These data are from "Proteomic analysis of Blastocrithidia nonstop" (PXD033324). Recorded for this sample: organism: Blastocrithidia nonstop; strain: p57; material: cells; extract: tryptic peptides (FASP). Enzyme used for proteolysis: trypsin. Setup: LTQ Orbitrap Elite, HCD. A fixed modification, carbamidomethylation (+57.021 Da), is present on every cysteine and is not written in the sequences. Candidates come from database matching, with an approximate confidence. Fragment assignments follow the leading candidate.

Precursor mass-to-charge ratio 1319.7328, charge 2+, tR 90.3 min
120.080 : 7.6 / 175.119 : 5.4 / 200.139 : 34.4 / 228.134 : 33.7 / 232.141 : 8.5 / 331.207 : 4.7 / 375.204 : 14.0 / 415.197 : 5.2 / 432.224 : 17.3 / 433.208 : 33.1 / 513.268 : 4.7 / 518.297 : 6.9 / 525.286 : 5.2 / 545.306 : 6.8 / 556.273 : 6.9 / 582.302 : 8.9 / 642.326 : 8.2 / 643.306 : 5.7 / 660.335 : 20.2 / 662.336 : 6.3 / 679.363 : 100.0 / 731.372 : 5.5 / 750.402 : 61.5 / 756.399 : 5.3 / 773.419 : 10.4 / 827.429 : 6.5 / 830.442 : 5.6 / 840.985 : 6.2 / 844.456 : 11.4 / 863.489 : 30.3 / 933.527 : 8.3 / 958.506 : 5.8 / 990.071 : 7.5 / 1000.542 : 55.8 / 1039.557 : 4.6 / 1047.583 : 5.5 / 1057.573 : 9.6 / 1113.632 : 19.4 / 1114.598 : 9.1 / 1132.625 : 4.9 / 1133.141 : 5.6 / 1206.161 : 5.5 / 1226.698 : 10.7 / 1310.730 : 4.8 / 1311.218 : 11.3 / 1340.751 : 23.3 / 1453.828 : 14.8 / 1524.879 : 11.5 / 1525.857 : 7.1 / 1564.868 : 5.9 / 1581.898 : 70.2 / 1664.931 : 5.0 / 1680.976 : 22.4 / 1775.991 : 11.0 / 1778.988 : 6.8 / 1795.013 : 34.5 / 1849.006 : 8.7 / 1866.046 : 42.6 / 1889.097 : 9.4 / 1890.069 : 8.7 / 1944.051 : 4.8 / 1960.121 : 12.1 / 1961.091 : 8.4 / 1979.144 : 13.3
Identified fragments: 175.119 is y(1), 232.141 is y(2), 331.207 is y(3), 525.286 is y(5), 582.302 is y(6), 679.363 is y(7), 750.402 is y(8), 863.489 is y(9), 1000.542 is y(10), 1113.632 is y(11), 1226.698 is y(12), 1340.751 is y(13), 1453.828 is y(14), 1524.879 is y(15), 1581.898 is y(16), 1680.976 is y(17), 840.985 is y(17)++, 1795.013 is y(18), 1866.046 is y(19), 933.527 is y(19)++, 1979.144 is y(20), 990.071 is y(20)++, 1047.583 is y(21)++, 1132.625 is y(23)++, 1206.161 is y(24)++, 228.134 is b(2), 375.204 is b(3), 432.224 is b(4), 545.306 is b(5), 660.335 is b(6), 773.419 is b(7), 844.456 is b(8), 958.506 is b(9), 1057.573 is b(10), 1114.598 is b(11), 1525.857 is b(15), 1775.991 is b(17), 1889.097 is b(18), 1960.121 is b(19), 662.336 is y(7)-NH3, 1564.868 is y(16)-NH3, 1849.006 is y(19)-NH3, 415.197 is b(4)-NH3, 642.326 is b(6)-H2O, 643.306 is b(6)-NH3, 756.399 is b(7)-NH3, 827.429 is b(8)-NH3, 1039.557 is b(10)-H2O, 200.139 is a(2), 1310.730 is precursor-H2O++, 1311.218 is precursor-NH3++, 433.208 is int(FGLD), 120.080 is imm(F)
Leading candidate: NIFGLDIANVGALNLLHLAPGGHVGR (confidence 99%)
Molecular formula: C119H192N36O32 | Theoretical neutral mass: 2637.4503 Da | Backbone bonds with an ion: 23 of 25 | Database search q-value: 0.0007 | Order not fixed by the main ion series: N1-I2, G22-H23